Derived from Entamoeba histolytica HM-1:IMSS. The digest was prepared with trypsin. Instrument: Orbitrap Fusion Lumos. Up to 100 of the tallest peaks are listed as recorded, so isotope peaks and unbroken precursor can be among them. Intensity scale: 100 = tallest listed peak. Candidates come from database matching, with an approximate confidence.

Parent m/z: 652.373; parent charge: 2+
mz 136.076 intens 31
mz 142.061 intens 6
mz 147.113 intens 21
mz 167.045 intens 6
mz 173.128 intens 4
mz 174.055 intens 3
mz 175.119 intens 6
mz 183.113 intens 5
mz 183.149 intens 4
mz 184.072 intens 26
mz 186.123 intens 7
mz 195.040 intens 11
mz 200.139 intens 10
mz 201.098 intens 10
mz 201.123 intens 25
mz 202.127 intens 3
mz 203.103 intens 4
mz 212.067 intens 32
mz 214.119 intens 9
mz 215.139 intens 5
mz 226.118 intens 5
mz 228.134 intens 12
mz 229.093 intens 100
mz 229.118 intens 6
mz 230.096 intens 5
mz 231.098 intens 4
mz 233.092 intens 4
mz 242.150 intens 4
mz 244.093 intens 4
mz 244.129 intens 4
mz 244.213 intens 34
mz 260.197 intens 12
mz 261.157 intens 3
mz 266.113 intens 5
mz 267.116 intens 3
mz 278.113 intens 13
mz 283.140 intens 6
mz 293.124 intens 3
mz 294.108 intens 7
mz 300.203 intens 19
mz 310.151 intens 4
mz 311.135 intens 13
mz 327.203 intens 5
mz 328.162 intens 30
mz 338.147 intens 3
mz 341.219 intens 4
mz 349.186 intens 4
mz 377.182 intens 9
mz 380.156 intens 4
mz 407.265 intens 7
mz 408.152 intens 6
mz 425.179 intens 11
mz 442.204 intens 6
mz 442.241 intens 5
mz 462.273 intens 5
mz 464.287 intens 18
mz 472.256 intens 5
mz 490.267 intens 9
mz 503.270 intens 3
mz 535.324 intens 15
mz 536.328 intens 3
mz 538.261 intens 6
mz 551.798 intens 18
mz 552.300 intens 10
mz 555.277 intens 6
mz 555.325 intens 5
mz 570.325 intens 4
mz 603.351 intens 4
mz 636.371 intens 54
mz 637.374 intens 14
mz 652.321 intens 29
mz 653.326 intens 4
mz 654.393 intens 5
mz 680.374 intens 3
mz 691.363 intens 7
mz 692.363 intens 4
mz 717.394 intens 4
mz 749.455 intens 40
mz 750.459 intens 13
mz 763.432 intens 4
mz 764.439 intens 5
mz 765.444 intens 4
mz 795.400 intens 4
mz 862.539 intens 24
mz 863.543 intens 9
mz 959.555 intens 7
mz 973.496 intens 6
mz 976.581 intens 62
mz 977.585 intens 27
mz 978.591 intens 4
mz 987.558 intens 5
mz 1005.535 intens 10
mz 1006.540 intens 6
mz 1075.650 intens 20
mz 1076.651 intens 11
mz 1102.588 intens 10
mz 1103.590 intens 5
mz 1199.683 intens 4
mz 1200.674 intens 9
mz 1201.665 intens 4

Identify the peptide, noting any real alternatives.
{"NNVNLITAGFIK": "almost certain, 99%"}

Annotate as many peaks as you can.
b(2)	229.093
y(9)	976.581
y(6)	636.371
y(7)	749.455
b(2)-NH3	212.067
b(3)	328.162
y(9) iso1	977.585
y(8)	862.539
y(1)	147.113
y(10)	1075.650
y(4)	464.287
y(5)	535.324
y(6) iso1	637.374
b(3)-NH3	311.135
y(7) iso1	750.459
y(2)	260.197
int(NL)	228.134
y(10) iso1	1076.651
b(4)-NH3	425.179
int(NL-CO)	200.139
a(2)	201.098
int(NV)	214.119
int(TAGF)	377.182
y(8) iso1	863.543
int(NV-CO)	186.123
y(3)	407.265
y(9)-NH3	959.555
b(5)-NH3	538.261
b(4)	442.204
b(2) iso1	230.096
int(VNL)	327.203
int(IT)	215.139
int(NLI)	341.219
y(9) iso2	978.591
b(3)-H2O	310.151
y(5) iso1	536.328